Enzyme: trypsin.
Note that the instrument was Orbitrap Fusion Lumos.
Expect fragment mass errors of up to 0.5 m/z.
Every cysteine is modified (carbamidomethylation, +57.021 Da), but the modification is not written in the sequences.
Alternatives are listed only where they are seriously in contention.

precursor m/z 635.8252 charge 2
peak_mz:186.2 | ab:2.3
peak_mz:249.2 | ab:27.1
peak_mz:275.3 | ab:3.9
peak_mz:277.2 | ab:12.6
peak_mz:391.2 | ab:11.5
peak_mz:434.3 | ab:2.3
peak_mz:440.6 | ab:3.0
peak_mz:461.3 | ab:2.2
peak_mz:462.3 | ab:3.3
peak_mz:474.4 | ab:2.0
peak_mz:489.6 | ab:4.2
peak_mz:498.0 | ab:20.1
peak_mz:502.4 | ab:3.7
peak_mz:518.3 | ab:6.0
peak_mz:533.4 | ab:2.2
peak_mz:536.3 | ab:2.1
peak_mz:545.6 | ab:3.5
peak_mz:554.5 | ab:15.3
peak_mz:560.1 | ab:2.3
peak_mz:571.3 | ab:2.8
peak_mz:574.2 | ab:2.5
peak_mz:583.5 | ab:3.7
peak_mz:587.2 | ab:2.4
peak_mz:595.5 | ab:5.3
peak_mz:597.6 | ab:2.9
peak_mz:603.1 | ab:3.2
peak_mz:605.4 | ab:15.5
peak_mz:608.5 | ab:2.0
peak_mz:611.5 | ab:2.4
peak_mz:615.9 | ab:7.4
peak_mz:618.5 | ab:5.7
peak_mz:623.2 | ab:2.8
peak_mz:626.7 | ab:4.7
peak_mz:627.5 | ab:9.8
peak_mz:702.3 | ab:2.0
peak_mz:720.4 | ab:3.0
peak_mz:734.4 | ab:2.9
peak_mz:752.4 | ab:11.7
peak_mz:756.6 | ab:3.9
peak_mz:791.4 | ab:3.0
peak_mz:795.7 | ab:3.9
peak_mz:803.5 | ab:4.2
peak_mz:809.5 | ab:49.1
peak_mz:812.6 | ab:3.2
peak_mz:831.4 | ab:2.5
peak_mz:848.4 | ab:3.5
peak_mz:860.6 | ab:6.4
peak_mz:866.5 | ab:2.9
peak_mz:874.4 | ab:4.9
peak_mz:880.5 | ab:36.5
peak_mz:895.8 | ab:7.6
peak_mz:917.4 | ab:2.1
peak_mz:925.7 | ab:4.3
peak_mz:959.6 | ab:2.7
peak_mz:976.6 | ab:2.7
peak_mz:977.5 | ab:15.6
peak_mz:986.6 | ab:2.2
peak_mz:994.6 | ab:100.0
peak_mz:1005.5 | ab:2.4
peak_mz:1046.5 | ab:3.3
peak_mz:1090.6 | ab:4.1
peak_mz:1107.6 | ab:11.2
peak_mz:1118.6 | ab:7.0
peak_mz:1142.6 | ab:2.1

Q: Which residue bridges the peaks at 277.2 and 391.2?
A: A residue mass of 114.0, that of asparagine (N), matches the observed gap of 114.0.

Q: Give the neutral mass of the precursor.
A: Subtract 1.00728 from the m/z and multiply the result by 2: 1269.636 Da.

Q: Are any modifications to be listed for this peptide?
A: Modifications to report: none.

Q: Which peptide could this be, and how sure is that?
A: YLNAGFSGGEKK, very high

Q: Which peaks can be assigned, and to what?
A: y10 994.6; y8 809.5; y9 880.5; a2 249.2; y10^2 498.0; y10-17 977.5; y6 605.4; y11^2 554.5; b2 277.2; y7 752.4; b3 391.2; y11 1107.6; y5 518.3; y11-17 1090.6; y2 275.3; b4 462.3; y8-18 791.4; y7-18 734.4; y10-18 976.6; a4 434.3; y4 461.3

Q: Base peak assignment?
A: At m/z 994.6 the ion is y10, which denotes the last 10 residues (NAGFSGGEKK), charge 1+.

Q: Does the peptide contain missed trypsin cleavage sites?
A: Missed cleavages: 1; C-terminal to K11.

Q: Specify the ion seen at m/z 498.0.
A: m/z 498.0 is assigned as y10^2, that is, the last 10 residues (NAGFSGGEKK), charge 2+.

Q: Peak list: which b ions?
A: b2, b3 and b4.